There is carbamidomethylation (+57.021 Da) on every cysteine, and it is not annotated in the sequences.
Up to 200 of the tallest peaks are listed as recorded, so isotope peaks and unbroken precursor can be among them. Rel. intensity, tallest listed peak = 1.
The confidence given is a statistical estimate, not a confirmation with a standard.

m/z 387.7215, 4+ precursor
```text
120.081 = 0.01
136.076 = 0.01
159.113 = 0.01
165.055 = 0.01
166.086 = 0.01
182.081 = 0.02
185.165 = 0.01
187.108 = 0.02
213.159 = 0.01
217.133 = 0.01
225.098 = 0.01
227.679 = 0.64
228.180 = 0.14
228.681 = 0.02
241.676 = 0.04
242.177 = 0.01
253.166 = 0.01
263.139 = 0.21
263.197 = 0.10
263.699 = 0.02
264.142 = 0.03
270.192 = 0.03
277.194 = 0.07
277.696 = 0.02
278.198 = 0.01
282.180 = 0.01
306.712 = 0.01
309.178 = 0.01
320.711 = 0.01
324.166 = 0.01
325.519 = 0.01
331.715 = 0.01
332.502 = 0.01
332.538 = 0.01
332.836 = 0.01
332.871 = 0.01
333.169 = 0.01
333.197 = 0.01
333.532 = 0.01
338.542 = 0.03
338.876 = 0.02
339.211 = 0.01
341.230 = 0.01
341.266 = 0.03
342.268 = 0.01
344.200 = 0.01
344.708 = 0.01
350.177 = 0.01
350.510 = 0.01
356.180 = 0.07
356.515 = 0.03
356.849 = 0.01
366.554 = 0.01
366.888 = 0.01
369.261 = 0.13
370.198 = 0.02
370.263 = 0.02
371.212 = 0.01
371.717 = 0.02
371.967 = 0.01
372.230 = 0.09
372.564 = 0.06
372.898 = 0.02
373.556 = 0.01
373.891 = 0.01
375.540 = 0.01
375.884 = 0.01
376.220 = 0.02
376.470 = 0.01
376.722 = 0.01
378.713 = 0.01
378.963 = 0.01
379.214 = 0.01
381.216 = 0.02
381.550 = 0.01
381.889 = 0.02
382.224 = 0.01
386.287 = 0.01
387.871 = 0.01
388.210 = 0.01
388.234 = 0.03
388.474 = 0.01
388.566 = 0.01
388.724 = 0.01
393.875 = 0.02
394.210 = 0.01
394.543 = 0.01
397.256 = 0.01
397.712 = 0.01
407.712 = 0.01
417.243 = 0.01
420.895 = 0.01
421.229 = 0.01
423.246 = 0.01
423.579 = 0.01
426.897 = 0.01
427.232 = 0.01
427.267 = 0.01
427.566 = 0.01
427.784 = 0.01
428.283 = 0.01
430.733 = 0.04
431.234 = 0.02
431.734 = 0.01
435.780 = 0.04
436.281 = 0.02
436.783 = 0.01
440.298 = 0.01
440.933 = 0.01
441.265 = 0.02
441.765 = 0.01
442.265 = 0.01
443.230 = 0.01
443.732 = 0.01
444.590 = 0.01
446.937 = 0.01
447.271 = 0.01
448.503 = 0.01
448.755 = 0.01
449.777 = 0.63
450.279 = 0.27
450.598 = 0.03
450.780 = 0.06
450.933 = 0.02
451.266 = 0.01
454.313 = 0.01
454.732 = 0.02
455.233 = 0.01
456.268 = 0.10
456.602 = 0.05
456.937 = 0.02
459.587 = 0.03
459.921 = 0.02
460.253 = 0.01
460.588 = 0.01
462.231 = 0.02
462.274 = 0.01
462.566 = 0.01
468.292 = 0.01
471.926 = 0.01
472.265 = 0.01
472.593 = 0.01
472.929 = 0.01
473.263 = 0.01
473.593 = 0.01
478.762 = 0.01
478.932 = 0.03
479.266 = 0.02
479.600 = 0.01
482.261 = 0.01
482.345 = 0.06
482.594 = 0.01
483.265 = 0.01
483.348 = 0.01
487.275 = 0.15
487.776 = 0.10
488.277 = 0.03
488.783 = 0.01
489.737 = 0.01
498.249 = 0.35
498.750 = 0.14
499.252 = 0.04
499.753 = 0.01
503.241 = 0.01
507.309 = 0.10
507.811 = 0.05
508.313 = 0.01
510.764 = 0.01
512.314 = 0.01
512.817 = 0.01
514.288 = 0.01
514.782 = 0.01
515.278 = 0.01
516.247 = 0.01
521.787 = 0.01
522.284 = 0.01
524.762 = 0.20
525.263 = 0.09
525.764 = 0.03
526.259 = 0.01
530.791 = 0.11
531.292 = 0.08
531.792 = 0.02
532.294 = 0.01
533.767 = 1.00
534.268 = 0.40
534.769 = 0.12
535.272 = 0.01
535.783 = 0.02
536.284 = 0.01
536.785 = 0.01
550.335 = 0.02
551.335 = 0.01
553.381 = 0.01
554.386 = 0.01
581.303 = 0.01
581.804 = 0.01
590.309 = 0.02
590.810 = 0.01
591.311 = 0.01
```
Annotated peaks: 182.081 [y1 +Y]; 397.712 [y6(2+)]; 454.732 [y7(2+) +N]; 498.249 [y8(2+) +S]; 332.502 [y8(3+)]; 533.767 [y9(2+) +A]; 356.180 [y9(3+)]; 590.309 [y10(2+) +I]; 393.875 [y10(3+)]; 426.897 [y11(3+) +V]; 478.932 [y12(3+) +R]; 270.192 [b2 +LR]; 369.261 [b3 +V]; 482.345 [b4 +I]; 241.676 [b4(2+)]; 553.381 [b5 +A]; 277.194 [b5(2+)]; 320.711 [b6(2+) +S]; 333.197 [b9(3+) +NKD]; 423.246 [b11(3+) +RN]; 456.268 [b12(3+) +V]; 263.139 [y2-H2O]; 489.737 [y8-NH3(2+)]; 524.762 [y9-H2O(2+)]; 581.303 [y10-H2O(2+)]; 253.166 [b2-NH3]; 341.266 [a3]; 185.165 [int. VI-CO]; 213.159 [int. VI]; 440.298 [int. RVIA]; 136.076 [Imm-Y]; 242.177 [b4(2+) M+1]; 264.142 [y2-H2O M+1]; 277.696 [b5(2+) M+1]; 278.198 [b5(2+) M+2]; 332.836 [y8(3+) M+1]; 333.169 [y8(3+) M+2]; 333.532 [b9(3+) M+1]; 342.268 [a3 M+1]; 356.515 [y9(3+) M+1]; 356.849 [y9(3+) M+2]; 370.263 [b3 M+1]; 394.210 [y10(3+) M+1]; 394.543 [y10(3+) M+2]; 423.579 [b11(3+) M+1]; 427.232 [y11(3+) M+1]; 427.566 [y11(3+) M+2]; 455.233 [y7(2+) M+1]; 456.602 [b12(3+) M+1]; 456.937 [b12(3+) M+2]; 479.266 [y12(3+) M+1]; 479.600 [y12(3+) M+2]; 483.348 [b4 M+1]; 498.750 [y8(2+) M+1]; 499.252 [y8(2+) M+2]; 499.753 [y8(2+) M+3]; 525.263 [y9-H2O(2+) M+1]; 525.764 [y9-H2O(2+) M+2]; 534.268 [y9(2+) M+1]; 534.769 [y9(2+) M+2]; 535.272 [y9(2+) M+3]; 554.386 [b5 M+1]; 581.804 [y10-H2O(2+) M+1]; 590.810 [y10(2+) M+1]; 591.311 [y10(2+) M+2]
Possible identities:
1. LRVIASNKDRNVY, near certain
Elemental formula: C67H114N22O20
Monoisotopic mass: 1546.8580 Da
Error: -0.7 ppm
Explained intensity: 49%
Bonds covered: 10 of 12
Protein match: Large ribosomal subunit protein eL22 (CHLRE_07g357850v5, A8JI94)
Residues: 99-111
Taxon: Chlamydomonas reinhardtii
Neutral mass: 1546.857 Da
Order taken from the database: K8-D9, R10-N11

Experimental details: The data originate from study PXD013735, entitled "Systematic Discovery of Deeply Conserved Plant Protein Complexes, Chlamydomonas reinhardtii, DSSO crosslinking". Sample from Chlamydomonas reinhardtii. Recorded for this sample: run type: fraction series; strain: UTEX 90; material: whole-cell native extract; treatment: DSSO crosslinking (0.5 mM, 1 hour); extract: size exclusion chromatography fraction of native extract; fraction: SEC fraction 15. Enzymatic digestion was performed using chymotrypsin. Mass spectrometer Orbitrap Fusion Lumos, fragmentation CID.